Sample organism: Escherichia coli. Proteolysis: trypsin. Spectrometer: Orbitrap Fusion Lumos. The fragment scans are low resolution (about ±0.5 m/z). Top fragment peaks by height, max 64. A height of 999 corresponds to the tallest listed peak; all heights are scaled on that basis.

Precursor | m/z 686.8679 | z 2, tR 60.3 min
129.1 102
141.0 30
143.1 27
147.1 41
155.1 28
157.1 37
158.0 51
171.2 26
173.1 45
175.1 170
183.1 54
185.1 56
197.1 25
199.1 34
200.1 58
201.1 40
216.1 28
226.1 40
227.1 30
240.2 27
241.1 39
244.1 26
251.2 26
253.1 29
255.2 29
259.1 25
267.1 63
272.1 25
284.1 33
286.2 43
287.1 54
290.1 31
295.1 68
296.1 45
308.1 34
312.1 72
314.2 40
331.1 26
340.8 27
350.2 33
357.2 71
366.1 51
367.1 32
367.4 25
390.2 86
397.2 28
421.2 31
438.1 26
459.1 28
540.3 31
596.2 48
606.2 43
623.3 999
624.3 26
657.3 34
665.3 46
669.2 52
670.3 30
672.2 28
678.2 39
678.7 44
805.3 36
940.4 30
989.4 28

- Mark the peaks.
  175.1	y1 +R
390.2	y3 +SQ
200.1	b1 +[Carbamyl]-R
157.1	y1-H2O
286.2	y2-NH3
295.1	b2-H2O
366.1	b3-H2O
540.3	a5

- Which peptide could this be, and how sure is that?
  [Carbamyl]-RLAAITAQDSQR
Reliability: fairly confident

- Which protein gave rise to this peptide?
  5-methyltetrahydropteroyltriglutamate--homocysteine methyltransferase (metE, Q8X8L5), residues 395 to 406.